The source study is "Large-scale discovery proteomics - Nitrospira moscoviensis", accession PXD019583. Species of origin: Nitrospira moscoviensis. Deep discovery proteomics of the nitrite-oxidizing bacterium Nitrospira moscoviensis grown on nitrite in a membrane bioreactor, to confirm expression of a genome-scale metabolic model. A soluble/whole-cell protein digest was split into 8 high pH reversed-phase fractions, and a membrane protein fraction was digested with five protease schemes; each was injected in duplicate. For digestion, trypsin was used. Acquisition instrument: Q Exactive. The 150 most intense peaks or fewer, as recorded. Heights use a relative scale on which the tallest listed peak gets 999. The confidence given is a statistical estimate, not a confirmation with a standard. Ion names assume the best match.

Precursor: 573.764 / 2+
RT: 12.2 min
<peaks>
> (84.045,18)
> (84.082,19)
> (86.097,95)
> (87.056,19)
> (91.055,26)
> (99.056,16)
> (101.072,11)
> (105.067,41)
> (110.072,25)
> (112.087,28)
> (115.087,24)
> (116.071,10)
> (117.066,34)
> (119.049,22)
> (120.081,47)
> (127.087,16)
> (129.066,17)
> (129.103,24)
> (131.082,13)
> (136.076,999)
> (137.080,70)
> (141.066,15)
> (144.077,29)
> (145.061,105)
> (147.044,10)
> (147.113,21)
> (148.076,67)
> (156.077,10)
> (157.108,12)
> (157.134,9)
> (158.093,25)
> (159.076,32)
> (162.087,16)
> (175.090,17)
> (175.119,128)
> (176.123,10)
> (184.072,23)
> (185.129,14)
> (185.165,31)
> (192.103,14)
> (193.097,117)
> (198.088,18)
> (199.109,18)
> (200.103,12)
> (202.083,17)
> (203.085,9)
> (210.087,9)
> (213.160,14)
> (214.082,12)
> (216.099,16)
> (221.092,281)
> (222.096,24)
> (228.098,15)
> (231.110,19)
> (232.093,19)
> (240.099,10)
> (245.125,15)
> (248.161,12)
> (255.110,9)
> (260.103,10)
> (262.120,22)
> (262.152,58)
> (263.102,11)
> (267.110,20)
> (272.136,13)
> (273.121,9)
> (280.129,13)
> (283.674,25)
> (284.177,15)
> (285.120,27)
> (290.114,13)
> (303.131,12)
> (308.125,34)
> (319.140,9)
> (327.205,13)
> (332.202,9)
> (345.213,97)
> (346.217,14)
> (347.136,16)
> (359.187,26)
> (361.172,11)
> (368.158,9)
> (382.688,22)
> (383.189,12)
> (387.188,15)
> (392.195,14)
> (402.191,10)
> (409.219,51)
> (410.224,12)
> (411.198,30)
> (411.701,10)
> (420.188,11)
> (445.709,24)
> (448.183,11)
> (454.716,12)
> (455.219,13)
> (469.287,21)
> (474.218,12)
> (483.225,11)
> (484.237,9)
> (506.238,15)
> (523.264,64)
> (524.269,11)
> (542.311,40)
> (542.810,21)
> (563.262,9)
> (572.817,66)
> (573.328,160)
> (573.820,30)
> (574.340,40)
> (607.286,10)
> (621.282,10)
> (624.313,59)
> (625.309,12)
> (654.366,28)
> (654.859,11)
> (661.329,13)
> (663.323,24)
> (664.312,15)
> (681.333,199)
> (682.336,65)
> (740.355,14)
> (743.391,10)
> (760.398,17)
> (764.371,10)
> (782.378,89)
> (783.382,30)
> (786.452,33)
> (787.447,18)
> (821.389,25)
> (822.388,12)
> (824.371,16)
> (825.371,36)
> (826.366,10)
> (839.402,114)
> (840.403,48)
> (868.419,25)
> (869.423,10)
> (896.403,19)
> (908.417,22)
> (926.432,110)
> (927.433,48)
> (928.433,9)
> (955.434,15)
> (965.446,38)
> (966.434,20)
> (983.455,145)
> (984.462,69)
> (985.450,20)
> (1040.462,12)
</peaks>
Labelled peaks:
y1: 175.119
y2: 262.152
y3: 409.219
y4: 523.264
y5: 624.313
y6: 681.333
y7: 782.378
y8: 839.402
y9: 926.432
y10: 983.455
b2: 221.092
b3: 308.125
y1-H2O: 157.108
y1-NH3: 158.093
y2-NH3: 245.125
y3-NH3: 392.195
y4-NH3: 506.238
y5-NH3: 607.286
y6-H2O: 663.323
y6-NH3: 664.312
y7-H2O: 764.371
y7-H2O²⁺: 382.688
y8-H2O: 821.389
y8-H2O²⁺: 411.198
y9-H2O: 908.417
y9-H2O²⁺: 454.716
y10-H2O: 965.446
y10-NH3: 966.434
y10-H2O²⁺: 483.225
b3-H2O: 290.114
b4-H2O: 347.136
b5-H2O: 448.183
a2: 193.097
a3: 280.129
int(GS-CO): 117.066
int(GT-CO): 131.082
int(GT-H2O): 141.066
int(GS): 145.061
int(GT): 159.076
int(GSG-H2O): 184.072
int(TN-H2O): 198.088
int(GSG): 202.083
int(TN): 216.099
int(GTN-H2O): 255.110
int(NF): 262.120
int(GTN): 273.121
int(GSGT): 303.131
int(GTNF): 420.188
N immonium: 87.056
R-NH3 immonium: 112.087
F immonium: 120.081
Y immonium: 136.076
Y immonium iso1: 137.080
y1 iso1: 176.123
b2 iso1: 222.096
y7-H2O²⁺ iso1: 383.189
y3 iso1: 410.224
y8-H2O²⁺ iso1: 411.701
y9-H2O²⁺ iso1: 455.219
y4 iso1: 524.269
y6 iso1: 682.336
y7 iso1: 783.382
y8-H2O iso1: 822.388
y8 iso1: 840.403
y9 iso1: 927.433
y9 iso2: 928.433
y10 iso1: 984.462
Shortlist:
1. YGSGTGTNFSR (very high)
Calculated mass: 1145.5102 Da | Matched intensity: 67% | Source protein: Vitamin B12-dependent ribonucleotide reductase (nrdJ, A0A0K2GCN6) | Position in protein: 211-221 | Taxon: Nitrospira moscoviensis | Observed mass: 1145.513 Da | Residues the ladder does not order: none